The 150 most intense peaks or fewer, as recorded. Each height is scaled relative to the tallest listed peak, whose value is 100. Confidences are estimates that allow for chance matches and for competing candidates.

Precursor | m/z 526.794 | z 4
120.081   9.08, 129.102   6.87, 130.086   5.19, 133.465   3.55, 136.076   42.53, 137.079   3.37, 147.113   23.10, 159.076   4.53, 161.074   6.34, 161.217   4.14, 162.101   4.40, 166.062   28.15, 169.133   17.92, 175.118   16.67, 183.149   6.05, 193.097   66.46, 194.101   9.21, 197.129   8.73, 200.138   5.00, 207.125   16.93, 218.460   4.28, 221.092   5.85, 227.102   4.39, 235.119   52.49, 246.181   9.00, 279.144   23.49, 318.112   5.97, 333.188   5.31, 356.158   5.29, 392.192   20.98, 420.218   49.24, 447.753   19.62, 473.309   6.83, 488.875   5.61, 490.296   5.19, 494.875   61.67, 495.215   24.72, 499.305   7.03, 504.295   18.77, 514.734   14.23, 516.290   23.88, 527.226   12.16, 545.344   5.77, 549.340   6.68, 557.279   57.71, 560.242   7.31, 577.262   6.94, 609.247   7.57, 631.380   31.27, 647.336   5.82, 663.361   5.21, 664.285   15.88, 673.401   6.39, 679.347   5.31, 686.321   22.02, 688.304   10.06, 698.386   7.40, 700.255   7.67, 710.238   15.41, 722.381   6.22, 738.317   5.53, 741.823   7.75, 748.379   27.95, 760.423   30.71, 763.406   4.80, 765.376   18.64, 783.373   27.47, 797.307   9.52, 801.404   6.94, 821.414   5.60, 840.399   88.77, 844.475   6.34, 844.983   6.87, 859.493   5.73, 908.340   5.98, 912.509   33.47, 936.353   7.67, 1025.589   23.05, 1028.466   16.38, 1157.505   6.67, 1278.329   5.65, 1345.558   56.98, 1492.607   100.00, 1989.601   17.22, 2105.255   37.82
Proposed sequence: GYPVLIHHQSLVESANIVK, probability 90%
PTMs: none; Bond coverage: 8 of 18; From protein: HBS1-like protein (LOC113492864, A0A7E5VDL7); Taxon: Trichoplusia ni; Measured neutral mass: 2103.147 Da
Labelled peaks: y1-H2O = 129.102, y1-NH3 = 130.086, immonium Y = 136.076, immonium Y M+1 = 137.079, y1 = 147.113, a2 = 193.097, a2 M+1 = 194.101, b2 = 221.092, y2 = 246.181, y4 = 473.309, y6 = 631.380, y7 = 760.423, y15++ = 844.475, y15++ M+1 = 844.983, y8 = 859.493

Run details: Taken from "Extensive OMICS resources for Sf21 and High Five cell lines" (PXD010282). The study covers Spodoptera frugiperda and Trichoplusia ni. Conditions of this sample: strain: High Five; material: cells; extract: tryptic peptides, high pH reversed-phase prefractionated; method: MaxQuant Andromeda peak list, HCD FTMS. Digestion was done with trypsin. Fragments with a clear isotope pattern were recalculated as singly charged ions.